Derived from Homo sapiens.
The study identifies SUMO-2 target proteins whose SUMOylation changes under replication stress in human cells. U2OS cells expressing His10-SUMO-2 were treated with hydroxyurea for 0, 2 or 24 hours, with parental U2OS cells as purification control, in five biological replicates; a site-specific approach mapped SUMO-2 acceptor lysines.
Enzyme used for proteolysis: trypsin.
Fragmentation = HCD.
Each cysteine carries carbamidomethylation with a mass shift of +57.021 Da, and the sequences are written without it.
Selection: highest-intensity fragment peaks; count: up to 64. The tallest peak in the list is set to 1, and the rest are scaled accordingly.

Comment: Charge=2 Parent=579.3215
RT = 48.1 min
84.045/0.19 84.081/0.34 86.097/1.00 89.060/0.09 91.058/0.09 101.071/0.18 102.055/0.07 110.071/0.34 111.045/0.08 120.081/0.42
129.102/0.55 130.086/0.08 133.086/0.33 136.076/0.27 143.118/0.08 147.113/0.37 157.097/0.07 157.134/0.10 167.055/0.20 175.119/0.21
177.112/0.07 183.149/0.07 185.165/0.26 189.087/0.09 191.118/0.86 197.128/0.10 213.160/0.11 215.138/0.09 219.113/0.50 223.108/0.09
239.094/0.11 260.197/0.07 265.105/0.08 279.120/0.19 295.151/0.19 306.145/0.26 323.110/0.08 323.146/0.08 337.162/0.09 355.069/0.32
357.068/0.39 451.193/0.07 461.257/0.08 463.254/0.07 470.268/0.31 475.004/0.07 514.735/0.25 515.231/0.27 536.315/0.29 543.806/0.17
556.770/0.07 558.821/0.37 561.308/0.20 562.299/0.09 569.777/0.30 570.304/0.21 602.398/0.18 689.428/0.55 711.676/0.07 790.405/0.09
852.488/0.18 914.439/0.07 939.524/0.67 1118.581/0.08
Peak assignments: y(1) +K at 147.113; y(5) at 602.398; y(6) +S at 689.428; y(7) +Y at 852.488; y(8) +S at 939.524; y(8)++ at 470.268; y(9)++ +F at 543.806; b(2) +AF at 219.113; b(3) +S at 306.145; y(1)-H2O at 129.102; y(1)-NH3 at 130.086; y(8)-H2O++ at 461.257; b(4)-H2O at 451.193; a(2) at 191.118; VL-CO internal at 185.165; VL internal at 213.160; K-NH3 immonium at 84.081; L/I immonium at 86.097; F immonium at 120.081; Y immonium at 136.076
Ranked matches:
* AFSYSSVLRK | confident
Monoisotopic mass: 1156.6241 Da
Error: +3.8 ppm
Protein match: Zinc finger protein 16 (ZNF16, P17020)
Species: Homo sapiens
Measured neutral mass: 1156.628 Da